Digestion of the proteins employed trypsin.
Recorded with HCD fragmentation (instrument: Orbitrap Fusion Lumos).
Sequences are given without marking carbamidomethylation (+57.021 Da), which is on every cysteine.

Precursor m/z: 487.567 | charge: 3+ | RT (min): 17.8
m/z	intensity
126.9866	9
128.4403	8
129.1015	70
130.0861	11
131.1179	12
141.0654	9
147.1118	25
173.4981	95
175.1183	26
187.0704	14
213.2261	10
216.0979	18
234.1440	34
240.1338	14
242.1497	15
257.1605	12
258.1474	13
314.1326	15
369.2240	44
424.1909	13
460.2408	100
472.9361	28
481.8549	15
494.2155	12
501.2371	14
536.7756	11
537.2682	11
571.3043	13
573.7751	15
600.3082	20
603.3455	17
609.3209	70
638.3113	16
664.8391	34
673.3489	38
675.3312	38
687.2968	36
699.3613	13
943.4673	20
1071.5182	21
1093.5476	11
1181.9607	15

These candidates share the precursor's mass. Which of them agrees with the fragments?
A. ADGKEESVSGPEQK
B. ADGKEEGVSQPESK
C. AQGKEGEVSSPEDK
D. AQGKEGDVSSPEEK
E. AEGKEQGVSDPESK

Which one? B, ADGKEEGVSQPESK. Per candidate, the matched b and y ions number 3 for A, 7 for B, 1 for C, 1 for D and 4 for E.

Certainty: 99%
Fragment assignments:
129.1015,y1-H2O
130.0861,y1-NH3
147.1118,y1
187.0704,b2
216.0979,a3
234.1440,y2
314.1326,int(PES)
460.2408,y4
501.2371,b5
600.3082,y11-H2O 2+
675.3312,y6
687.2968,b7